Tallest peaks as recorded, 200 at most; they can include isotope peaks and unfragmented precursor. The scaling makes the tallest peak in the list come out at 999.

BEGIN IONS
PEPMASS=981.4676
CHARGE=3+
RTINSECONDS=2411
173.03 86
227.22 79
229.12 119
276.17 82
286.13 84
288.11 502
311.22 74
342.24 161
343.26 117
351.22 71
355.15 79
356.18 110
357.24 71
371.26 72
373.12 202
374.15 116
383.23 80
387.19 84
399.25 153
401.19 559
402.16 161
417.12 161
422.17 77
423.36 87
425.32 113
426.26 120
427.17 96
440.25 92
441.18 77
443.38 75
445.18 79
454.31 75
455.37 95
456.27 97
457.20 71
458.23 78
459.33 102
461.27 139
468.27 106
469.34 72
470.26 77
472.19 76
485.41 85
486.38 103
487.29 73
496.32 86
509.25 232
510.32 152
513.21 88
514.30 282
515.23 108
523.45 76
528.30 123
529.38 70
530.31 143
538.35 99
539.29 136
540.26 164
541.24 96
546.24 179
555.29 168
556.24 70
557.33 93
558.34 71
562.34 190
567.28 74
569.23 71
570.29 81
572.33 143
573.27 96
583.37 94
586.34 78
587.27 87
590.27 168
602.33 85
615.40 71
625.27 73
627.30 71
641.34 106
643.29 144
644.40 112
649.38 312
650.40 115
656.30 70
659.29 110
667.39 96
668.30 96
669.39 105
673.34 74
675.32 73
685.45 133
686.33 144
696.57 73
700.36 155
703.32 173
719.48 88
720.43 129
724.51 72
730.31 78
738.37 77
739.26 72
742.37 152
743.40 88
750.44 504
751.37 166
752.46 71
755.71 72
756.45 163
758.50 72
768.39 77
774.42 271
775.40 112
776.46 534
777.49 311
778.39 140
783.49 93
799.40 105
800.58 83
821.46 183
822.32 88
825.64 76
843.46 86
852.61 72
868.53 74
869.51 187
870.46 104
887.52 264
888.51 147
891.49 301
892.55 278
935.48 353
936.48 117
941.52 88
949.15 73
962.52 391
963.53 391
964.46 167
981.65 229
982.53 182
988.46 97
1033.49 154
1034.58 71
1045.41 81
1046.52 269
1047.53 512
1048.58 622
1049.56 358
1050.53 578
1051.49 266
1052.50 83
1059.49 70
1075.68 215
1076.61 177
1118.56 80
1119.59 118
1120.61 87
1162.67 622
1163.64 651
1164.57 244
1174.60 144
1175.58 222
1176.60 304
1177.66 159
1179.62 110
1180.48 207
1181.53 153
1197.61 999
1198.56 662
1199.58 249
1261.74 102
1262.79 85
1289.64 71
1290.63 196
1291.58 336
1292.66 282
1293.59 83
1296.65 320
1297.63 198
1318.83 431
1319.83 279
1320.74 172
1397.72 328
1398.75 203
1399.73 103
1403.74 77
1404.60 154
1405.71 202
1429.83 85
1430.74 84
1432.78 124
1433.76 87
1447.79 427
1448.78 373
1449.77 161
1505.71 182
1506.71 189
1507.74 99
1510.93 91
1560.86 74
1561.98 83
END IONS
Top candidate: TSGQTDIAITAEDELTVFDNATSTGQTR (very strong, 99%)
Modifications: none
Formula: C121H196N34O51
Monoisotopic mass: 2941.3789 Da
Matched intensity: 25%
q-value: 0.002
Precursor neutral mass: 2941.381 Da
Residues the ladder does not order: T1-D6, E12-E14, G25-Q26, T27-R28
Annotated peaks: [(276.17, "y2"), (356.18, "b4-18"), (443.38, "y4-18"), (458.23, "b5-17"), (461.27, "y4"), (562.34, "y5"), (572.33, "b6-18"), (590.27, "b6"), (649.38, "y6"), (650.40, "y6 M+1"), (686.33, "b7-17"), (703.32, "b7"), (750.44, "y7"), (751.37, "y7 M+1"), (774.42, "b8"), (775.40, "b8 M+1"), (821.46, "y8"), (822.32, "y8 M+1"), (887.52, "b9"), (888.51, "b9 M+1"), (935.48, "y9"), (936.48, "y9 M+1"), (988.46, "b10"), (1033.49, "y10-17"), (1034.58, "y10-17 M+1"), (1050.53, "y10"), (1051.49, "y10 M+1"), (1059.49, "b11"), (1179.62, "y11-18"), (1197.61, "y11"), (1198.56, "y11 M+1"), (1296.65, "y12"), (1297.63, "y12 M+1"), (1397.72, "y13"), (1398.75, "y13 M+1"), (1432.78, "b14"), (1433.76, "b14 M+1")]

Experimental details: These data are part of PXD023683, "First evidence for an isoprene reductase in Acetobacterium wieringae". The sample: organism: enrichment culture (Acetobacterium wieringae and Comamonas sp.); material: cells; medium: H2/bicarbonate minimal medium; treatment: isoprene; time: 10 days. The digest was prepared with trypsin. MS instrument: Orbitrap Fusion Lumos | fragmentation: HCD. Fragment m/z values are accurate only to about 0.5.